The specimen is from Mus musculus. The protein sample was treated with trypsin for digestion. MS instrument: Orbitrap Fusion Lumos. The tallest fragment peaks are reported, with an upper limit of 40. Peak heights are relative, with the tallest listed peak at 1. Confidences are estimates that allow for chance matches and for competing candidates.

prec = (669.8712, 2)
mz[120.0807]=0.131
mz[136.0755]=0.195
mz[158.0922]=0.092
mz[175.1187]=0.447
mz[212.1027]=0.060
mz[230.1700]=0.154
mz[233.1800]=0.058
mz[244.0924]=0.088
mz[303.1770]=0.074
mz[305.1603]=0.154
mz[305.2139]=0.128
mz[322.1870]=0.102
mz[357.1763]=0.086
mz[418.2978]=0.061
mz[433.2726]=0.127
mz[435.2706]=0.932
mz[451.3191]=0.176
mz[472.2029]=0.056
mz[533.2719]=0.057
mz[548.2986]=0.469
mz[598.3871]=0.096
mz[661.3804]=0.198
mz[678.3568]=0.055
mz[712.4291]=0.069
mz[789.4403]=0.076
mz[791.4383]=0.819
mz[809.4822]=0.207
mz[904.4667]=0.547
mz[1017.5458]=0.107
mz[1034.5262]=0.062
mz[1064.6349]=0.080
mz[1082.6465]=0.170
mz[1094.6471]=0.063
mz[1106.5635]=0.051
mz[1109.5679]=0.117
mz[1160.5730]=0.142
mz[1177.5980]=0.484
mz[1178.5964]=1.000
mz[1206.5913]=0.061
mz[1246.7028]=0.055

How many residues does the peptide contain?
A total of 8 residues.

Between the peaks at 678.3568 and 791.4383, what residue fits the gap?
Here the gap is 113.0815, a match for leucine or isoleucine (L/I) with its residue mass of 113.0841.

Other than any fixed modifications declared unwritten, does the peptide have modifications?
Yes; a TMTpro tag on the N-terminus.

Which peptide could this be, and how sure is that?
[TMTpro]-QDLQDLFR
Estimated confidence: 99%
Could also be: none close

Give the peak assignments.
- y1, 175.12
- y2, 322.19
- y3, 435.27
- y5, 678.36
- y6, 791.44
- b1, 433.27
- b2, 548.30
- b3, 661.38
- b4, 789.44
- b5, 904.47
- b6, 1017.55
- y1-NH3, 158.09
- y2-NH3, 305.16
- y4-NH3, 533.27
- int QD, 244.09
- int DLQ, 357.18
- int DLQD, 472.20
- imm. F, 120.08
- tag ion, 305.21

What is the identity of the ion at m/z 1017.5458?
m/z 1017.5458 is assigned as b6, that is, the first 6 residues (QDLQDL), charge 1+.

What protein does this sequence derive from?
Carnitine O-palmitoyltransferase 1, muscle isoform (Cpt1b, Q924X2), residues 627 to 634.